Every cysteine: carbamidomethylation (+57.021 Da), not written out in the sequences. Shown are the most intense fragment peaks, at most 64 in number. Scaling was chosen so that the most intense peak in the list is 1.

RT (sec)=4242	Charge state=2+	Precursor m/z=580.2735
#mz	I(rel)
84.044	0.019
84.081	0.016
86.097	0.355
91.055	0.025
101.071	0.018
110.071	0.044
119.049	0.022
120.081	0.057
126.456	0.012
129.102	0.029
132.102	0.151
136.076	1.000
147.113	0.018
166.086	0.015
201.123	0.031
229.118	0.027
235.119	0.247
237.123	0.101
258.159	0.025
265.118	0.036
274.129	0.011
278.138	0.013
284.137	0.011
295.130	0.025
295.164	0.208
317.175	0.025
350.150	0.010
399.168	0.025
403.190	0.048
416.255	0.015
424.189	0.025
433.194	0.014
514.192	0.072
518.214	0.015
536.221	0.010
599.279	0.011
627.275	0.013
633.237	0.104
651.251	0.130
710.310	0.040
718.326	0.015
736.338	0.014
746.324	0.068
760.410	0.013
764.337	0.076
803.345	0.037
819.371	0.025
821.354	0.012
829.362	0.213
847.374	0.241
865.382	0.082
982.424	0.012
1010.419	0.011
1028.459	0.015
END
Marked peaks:
- immonium L/I, 86.097
- immonium H, 110.071
- y1, 132.102
- immonium Y, 136.076
- int(DI-CO), 201.123
- int(DI), 229.118
- b2, 235.119
- int(TY-CO), 237.123
- int(TY), 265.118
- int(PW), 284.137
- y2, 295.164
- int(PWD), 399.168
- b3-H2O, 403.190
- b7-H2O++, 424.189
- b7++, 433.194
- int(PWDD), 514.192
- b4-H2O, 518.214
- b4, 536.221
- int(PWDDI), 627.275
- b5-H2O, 633.237
- b5, 651.251
- a6, 736.338
- b6-H2O, 746.324
- b6, 764.337
- b7-H2O, 847.374
- b7, 865.382
- b8-H2O, 1010.419
- b8, 1028.459
Rank 1: HPWDDITYL (prob. 99%)
PTMs: none; Molecular formula: C55H74N12O16; Calculated mass: 1158.5346 Da; Error: -1.8 ppm; Bond coverage: 6 of 8; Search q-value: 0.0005; Measured neutral mass: 1158.532 Da; Cleavage: one end was not made by the enzyme; Stretches of unproven order: H1-P2, W3-D4

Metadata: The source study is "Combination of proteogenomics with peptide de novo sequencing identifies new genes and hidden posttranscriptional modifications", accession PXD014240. The sample is from Sordaria macrospora. Sample details: strain: R19027 (wild type); genotype: wild type; genome: PRJNA391581; material: mycelium; time: 7 days; medium: BMM liquid medium; method: trypsin digestion, pH 8. Proteins were proteolysed with trypsin.